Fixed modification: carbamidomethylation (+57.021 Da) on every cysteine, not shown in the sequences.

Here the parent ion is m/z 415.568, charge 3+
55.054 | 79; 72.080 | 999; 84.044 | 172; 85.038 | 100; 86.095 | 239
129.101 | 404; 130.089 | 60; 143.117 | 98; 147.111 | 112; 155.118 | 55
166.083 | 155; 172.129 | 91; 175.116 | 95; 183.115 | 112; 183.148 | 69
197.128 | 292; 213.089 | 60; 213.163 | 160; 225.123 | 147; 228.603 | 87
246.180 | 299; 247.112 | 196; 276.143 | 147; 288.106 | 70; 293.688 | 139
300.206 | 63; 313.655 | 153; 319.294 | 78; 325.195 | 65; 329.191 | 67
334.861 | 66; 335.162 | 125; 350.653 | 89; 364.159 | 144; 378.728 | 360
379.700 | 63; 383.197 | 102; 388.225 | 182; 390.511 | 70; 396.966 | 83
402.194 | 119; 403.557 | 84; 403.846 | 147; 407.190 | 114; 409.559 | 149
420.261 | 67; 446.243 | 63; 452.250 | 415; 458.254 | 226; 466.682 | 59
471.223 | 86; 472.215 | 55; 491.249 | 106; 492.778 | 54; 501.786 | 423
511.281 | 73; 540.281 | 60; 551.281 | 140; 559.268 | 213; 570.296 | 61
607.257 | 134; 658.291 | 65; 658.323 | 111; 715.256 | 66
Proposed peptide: ELVM[Oxidation]VAKPDVK 99%
PTMs: oxidation on M4
Molecular formula: C55H97N13O17S
Calculated mass: 1243.6846 Da
Explained intensity: 48%
Bond coverage: 7 of 10
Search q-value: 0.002
Protein's organism: Haloferax mediterranei
Observed mass: 1243.682 Da
Order not fixed by the main ion series: E1-L2, A6-K7, P8-D9
Peak assignments:
  72.080 imm(V)
  84.044 imm(E-H2O)
  86.095 imm(L/I)
  129.101 y1-H2O
  130.089 y1-NH3
  147.111 y1
  225.123 b2-H2O
  246.180 y2
  329.191 y6++
  378.728 y7++
  409.559 parent-H2O+++
  446.243 M[Oxidation]VAK internal
  452.250 y8++
  458.254 y4
  471.223 b4-H2O
  491.249 b9-H2O++
  492.778 y9-H2O++
  501.786 y9++
  570.296 b5-H2O

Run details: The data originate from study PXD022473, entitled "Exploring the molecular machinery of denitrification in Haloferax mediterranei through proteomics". The sample comes from Haloferax mediterranei ATCC 33500. Sample details: strain: R-4 (ATCC 33500); material: membrane fraction (detergent micelles); genotype: wild type; treatment: anaerobic with 50 mM nitrate (denitrifying); time: 6 days anaerobic incubation; medium: 20% salt water with 0.5% yeast extract; extract: Triton X-100 solubilised membrane proteins; method: reversed-phase peptide LC, positive ESI QTOF, Auto MS/MS. The peptides come from proteins digested with trypsin. Peptide fragmentation: CID.